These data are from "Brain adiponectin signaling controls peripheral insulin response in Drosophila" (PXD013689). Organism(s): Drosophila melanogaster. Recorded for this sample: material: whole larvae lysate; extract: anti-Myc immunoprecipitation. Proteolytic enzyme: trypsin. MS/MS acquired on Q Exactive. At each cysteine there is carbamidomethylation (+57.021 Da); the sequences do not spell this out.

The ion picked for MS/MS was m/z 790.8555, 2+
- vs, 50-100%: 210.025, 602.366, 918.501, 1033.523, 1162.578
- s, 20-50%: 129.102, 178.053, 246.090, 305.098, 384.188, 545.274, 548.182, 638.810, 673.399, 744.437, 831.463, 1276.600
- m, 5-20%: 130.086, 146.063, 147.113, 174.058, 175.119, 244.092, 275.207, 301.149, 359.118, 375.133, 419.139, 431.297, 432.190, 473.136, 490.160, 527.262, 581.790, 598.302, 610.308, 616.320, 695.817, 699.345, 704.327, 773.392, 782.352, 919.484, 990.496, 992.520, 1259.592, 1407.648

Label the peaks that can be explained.
129.102,y1-H2O
130.086,y1-NH3
146.063,a1
147.113,y1
174.058,b1
244.092,NE internal
246.090,MN internal
275.207,y2
305.098,b2
359.118,NED internal
375.133,MNE internal
419.139,b3
431.297,y4
490.160,MNED internal
548.182,b4
581.790,y13²⁺
602.366,y7
638.810,y14²⁺
673.399,y8
695.817,y15-NH3²⁺
704.327,y15²⁺
744.437,y9
782.352,parent-NH3²⁺
831.463,y10
918.501,y11
1033.523,y12
1162.578,y13
1259.592,y14-NH3
1276.600,y14
1407.648,y15

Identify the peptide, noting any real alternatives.
[Acetyl]-MMNEDSSAAGGGGVKK, almost certain, 99%

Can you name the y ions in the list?
y1, y2, y4, y7, y8, y9, y10, y11, y12, y13, y14 and y15.

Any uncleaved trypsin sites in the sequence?
1 missed: after K15.